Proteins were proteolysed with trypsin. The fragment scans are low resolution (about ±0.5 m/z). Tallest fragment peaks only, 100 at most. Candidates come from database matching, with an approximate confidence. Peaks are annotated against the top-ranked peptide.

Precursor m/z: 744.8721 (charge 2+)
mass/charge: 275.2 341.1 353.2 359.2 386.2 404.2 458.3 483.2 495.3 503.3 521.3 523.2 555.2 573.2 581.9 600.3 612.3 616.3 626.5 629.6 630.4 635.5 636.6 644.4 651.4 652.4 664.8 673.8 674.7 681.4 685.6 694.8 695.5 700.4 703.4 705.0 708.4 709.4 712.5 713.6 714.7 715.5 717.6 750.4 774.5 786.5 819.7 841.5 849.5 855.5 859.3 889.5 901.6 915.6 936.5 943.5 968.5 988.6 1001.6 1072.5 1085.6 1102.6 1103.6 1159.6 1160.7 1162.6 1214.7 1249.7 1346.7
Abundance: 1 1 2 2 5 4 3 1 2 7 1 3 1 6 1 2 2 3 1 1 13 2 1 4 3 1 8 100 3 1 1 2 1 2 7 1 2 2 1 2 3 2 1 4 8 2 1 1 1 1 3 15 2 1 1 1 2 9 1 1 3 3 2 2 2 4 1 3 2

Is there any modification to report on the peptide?
Yes, modified as follows: propionamide on C5.

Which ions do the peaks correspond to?
404.2: y3 | 503.3: y4 | 616.3: y5 | 703.4: y6 | 774.5: y7 | 889.5: y8 | 988.6: y9 | 1162.6: y10 | 1249.7: y11 | 673.8: y12^2 | 600.3: b6 | 786.5: b8 | 1085.6: b11 | 386.2: y3-18 | 664.8: y12-18^2 | 700.4: y13-18^2

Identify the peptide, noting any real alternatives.
AAPSC[Propionamide]VDASIVEQK
Probability correct: 90%

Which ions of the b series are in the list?
b6, b8 and b11.

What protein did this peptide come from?
Chemokine-like protein TAFA-2 (Tafa2, Q7TPG7, Mus musculus), residues 80 to 93 (shared; other genes: 1).

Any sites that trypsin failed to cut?
Zero.

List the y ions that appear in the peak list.
y3, y4, y5, y6, y7, y8, y9, y10, y11 and y12.